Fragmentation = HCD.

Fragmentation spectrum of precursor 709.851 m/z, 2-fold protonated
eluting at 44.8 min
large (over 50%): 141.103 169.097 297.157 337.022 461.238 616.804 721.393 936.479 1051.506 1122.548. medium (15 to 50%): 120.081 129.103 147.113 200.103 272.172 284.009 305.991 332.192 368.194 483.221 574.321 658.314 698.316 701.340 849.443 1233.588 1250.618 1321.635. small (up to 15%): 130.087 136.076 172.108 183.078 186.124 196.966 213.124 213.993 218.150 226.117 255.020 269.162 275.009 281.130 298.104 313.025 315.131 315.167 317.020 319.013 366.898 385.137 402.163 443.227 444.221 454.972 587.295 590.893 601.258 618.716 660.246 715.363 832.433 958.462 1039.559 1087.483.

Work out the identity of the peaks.
147.113 → y1
218.150 → y2
332.192 → y3
461.238 → y4
574.321 → y5
721.393 → y6
849.443 → y7
936.479 → y8
1051.506 → y9
1122.548 → y10
1250.618 → y11
1321.635 → y12
169.097 → b2
297.157 → b3
368.194 → b4
483.221 → b5
698.316 → b7
958.462 → b9
129.103 → y1-H2O
130.087 → y1-NH3
315.167 → y3-NH3
443.227 → y4-H2O
1233.588 → y11-NH3
616.804 → y11-H2O^2
141.103 → a2
269.162 → a3
701.340 → parent-NH3^2
172.108 → AQ-CO internal
200.103 → AQ internal
315.131 → QAD internal
402.163 → QADS internal
120.081 → Imm-F

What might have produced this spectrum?
PAQADSQFLENAK (confidence 99%)

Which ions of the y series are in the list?
y1, y2, y3, y4, y5, y6, y7, y8, y9, y10, y11 and y12.

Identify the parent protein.
Band 4.1-like protein 2 (EPB41L2, O43491), residues 387 to 399.

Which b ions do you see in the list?
b2, b3, b4, b5, b7 and b9.